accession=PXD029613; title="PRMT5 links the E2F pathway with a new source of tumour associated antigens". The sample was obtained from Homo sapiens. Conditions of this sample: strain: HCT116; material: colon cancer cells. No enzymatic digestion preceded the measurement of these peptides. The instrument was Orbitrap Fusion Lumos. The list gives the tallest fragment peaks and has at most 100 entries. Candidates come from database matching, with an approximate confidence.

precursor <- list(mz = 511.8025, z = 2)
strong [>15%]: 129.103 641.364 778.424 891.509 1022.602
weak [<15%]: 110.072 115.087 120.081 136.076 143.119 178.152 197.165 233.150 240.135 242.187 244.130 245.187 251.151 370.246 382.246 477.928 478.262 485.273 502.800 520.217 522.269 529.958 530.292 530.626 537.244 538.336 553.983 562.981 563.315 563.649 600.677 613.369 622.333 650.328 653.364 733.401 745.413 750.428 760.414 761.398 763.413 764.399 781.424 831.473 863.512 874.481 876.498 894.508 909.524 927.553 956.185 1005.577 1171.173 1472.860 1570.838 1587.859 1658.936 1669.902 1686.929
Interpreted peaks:
m/z 110.072: immonium H
m/z 242.187: b2
m/z 245.187: y2
m/z 251.151: int. HI
m/z 370.246: b3
m/z 382.246: y3
m/z 485.273: b4
m/z 502.800: precursor-H2O^2+
m/z 538.336: y5
m/z 613.369: a6
m/z 641.364: b6
m/z 653.364: y6
m/z 750.428: a7
m/z 760.414: b7-H2O
m/z 761.398: b7-NH3
m/z 763.413: y7-H2O
m/z 764.399: y7-NH3
m/z 778.424: b7
m/z 781.424: y7
m/z 863.512: a8
m/z 874.481: b8-NH3
m/z 876.498: y8-H2O
m/z 891.509: b8
m/z 894.508: y8
m/z 1022.602: precursor
Peptide call: KLQDGVHII 99%
Modifications: none; Error: -1.5 ppm; Matched intensity: 71%; Observed mass: 1021.590 Da; Order not fixed by the main ion series: G5-V6